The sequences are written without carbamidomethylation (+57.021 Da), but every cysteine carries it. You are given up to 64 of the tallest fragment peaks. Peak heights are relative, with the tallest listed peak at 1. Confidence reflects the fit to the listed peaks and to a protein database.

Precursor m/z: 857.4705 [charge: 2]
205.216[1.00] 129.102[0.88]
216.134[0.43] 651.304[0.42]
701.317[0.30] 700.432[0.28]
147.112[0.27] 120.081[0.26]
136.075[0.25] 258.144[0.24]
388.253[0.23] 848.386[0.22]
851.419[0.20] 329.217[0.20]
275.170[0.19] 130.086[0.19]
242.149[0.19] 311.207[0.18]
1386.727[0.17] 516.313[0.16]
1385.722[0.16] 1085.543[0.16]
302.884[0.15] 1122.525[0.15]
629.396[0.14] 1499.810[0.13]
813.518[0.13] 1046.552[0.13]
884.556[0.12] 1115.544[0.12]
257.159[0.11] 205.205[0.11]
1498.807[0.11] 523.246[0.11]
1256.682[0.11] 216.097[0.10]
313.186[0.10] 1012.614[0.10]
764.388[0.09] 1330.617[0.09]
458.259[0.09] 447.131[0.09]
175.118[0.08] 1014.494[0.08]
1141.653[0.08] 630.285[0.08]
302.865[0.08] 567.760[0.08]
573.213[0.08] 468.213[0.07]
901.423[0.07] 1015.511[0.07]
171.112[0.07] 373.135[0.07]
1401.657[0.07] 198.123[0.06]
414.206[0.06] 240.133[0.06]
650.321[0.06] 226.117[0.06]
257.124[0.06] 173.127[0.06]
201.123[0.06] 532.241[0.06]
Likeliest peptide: SKIEDEQALALQLQK (0.99)
Mods: none
Formula: C74H128N20O26
Precursor mass error: -2.6 ppm
Explained intensity: 50%
Species: Mus musculus
Neutral mass: 1712.926 Da
Cleavage: one end was not made by the enzyme
Order not shown by the fragments: S1-K2
Fragment annotation:
- 129.102: y1-H2O+
- 130.086: y1-NH3+
- 147.112: y1+
- 198.123: b2-H2O+
- 216.134: b2+
- 257.159: y2-H2O+
- 258.144: y2-NH3+
- 275.170: y2+
- 311.207: b3-H2O+
- 313.186: int QAL
- 329.217: b3+
- 373.135: int DEQ
- 388.253: y3+
- 458.259: b4+
- 516.313: y4+
- 629.396: y5+
- 700.432: y6+
- 813.518: y7+
- 884.556: y8+
- 901.423: b8+
- 1012.614: y9+
- 1085.543: b10+
- 1141.653: y10+
- 1256.682: y11+
- 1385.722: y12+
- 1386.727: y12+ 13C
- 1498.807: y13+
- 1499.810: y13+ 13C

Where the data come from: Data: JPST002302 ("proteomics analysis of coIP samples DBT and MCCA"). In terms of species, the sample is from Mus musculus. Sample details: treatment: anti-MCCA antibody pull-down. The digestion used trypsin. Spectra were recorded on Q Exactive using HCD fragmentation.